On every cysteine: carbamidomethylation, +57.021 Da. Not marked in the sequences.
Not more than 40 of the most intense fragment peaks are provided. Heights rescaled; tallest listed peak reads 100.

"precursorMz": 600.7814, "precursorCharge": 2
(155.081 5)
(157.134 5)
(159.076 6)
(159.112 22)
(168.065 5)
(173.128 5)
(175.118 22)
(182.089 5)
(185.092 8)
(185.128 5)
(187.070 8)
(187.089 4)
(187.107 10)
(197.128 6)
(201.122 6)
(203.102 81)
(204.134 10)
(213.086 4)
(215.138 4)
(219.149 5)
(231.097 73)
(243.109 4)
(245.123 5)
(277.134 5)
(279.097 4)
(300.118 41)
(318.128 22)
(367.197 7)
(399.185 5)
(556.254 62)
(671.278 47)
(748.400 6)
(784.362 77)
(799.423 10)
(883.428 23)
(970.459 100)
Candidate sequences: {"TESVLDYMSR": 0.99}
Monoisotopic mass: 1199.5492 Da
Precursor mass error: -0.8 ppm
Explained intensity: 83%
Source protein: Gamma-glutamyl phosphate reductase (proA, Q9HX20)
Organism: Pseudomonas aeruginosa
Neutral mass: 1199.548 Da
Order not fixed by the main ion series: T1-E2, Y7-S9
Peak assignments:
(155.081 5) none
(157.134 5) none
(159.076 6) none
(159.112 22) int. SV-28
(168.065 5) none
(173.128 5) none
(175.118 22) y1
(182.089 5) none
(185.092 8) none
(185.128 5) none
(187.070 8) none
(187.089 4) none
(187.107 10) int. SV
(197.128 6) none
(201.122 6) none
(203.102 81) a2
(204.134 10) none
(213.086 4) b2-18
(215.138 4) none
(219.149 5) none
(231.097 73) b2
(243.109 4) none
(245.123 5) y2-17
(277.134 5) none
(279.097 4) int. DY
(300.118 41) b3-18
(318.128 22) b3
(367.197 7) none
(399.185 5) b4-18
(556.254 62) y4
(671.278 47) y5
(748.400 6) none
(784.362 77) y6
(799.423 10) none
(883.428 23) y7
(970.459 100) y8

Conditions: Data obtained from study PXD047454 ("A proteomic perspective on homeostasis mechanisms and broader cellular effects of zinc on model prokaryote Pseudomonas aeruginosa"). Sample source (organism): Pseudomonas aeruginosa PAO1. The sample: material: cells; medium: M9 minimal medium; time: 16 h (mid-log phase). Peptides were generated by digestion with trypsin. The instrument in this experiment was Q Exactive.